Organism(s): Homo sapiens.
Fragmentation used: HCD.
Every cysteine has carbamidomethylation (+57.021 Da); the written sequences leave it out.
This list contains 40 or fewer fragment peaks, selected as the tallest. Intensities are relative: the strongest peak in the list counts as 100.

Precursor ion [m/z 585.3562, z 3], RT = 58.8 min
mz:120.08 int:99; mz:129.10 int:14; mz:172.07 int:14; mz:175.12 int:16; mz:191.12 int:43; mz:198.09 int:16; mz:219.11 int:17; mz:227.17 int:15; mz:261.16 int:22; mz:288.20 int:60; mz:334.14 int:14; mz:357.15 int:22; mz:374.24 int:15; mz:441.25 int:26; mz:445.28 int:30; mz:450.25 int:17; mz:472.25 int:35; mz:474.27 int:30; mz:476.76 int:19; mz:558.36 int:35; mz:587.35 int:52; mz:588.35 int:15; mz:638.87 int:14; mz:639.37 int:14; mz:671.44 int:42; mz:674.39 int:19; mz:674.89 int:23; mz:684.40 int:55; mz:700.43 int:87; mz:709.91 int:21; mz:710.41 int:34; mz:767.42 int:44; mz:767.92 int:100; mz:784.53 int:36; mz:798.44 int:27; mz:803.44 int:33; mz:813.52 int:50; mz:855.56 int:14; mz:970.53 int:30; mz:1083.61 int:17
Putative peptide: RLSDLVNTAILIALNK (0.99)
Matched intensity: 34%; Cleavages seen: 10 of 15; Protein match: Nuclear pore complex protein Nup133 (NUP133, Q8WUM0); Protein positions: 659-674; Observed mass: 1753.047 Da
Labelled peaks: 129.10 y1-H2O, 261.16 y2, 374.24 y3, 441.25 b8-H2O 2+, 445.28 y4, 450.25 b8 2+, 472.25 b4, 476.76 b9-H2O 2+, 558.36 y5, 671.44 y6, 684.40 b6, 784.53 y7, 798.44 b7, 855.56 y8, 970.53 b9, 1083.61 b10